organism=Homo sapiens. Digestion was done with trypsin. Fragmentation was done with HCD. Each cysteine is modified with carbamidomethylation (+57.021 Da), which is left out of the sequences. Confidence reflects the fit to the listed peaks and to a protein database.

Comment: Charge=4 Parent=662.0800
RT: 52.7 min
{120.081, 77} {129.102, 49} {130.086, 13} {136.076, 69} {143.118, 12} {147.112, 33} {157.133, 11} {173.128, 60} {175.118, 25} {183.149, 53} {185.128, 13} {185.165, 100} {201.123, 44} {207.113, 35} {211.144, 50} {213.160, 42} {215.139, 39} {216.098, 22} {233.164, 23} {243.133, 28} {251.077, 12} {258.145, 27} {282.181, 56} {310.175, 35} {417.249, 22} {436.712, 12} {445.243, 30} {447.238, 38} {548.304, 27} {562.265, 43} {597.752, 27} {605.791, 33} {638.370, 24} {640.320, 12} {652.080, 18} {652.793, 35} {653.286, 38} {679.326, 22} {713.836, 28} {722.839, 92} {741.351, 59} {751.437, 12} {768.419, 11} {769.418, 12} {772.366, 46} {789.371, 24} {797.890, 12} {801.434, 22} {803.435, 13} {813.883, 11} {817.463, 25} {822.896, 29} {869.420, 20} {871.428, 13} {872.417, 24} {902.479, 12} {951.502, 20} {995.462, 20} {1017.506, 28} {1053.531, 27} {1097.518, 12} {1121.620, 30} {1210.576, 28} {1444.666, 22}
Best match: VLPLAYSQETVSFYEDLKN(+0.98)HYK
Posterior probability: 0.90
Chemical formula: C123H181N27O38
Theoretical neutral mass: 2644.3061 Da
Error: -5.7 ppm
Matched intensity: 46%
Bond coverage: 11 of 21
Source protein: Multiple inositol polyphosphate phosphatase 1 (MINPP1, Q9UNW1)
Precursor neutral mass: 2644.291 Da
Order taken from the database: V1-L2, P3-E9, Y14-D16, L17-K18
Interpreted peaks:
147.112: y(1)
310.175: y(2)
447.238: y(3)
562.265: y(4)
803.435: y(6)
1210.576: y(9)
605.791: y(9)(2+)
679.326: y(10)(2+)
1444.666: y(11)
722.839: y(11)(2+)
772.366: y(12)(2+)
822.896: y(13)(2+)
213.160: b(2)
129.102: y(1)-H2O
130.086: y(1)-NH3
713.836: y(11)-H2O(2+)
813.883: y(13)-H2O(2+)
185.165: a(2)
282.181: int PLA
445.243: int PLAY
120.081: Imm-F
136.076: Imm-Y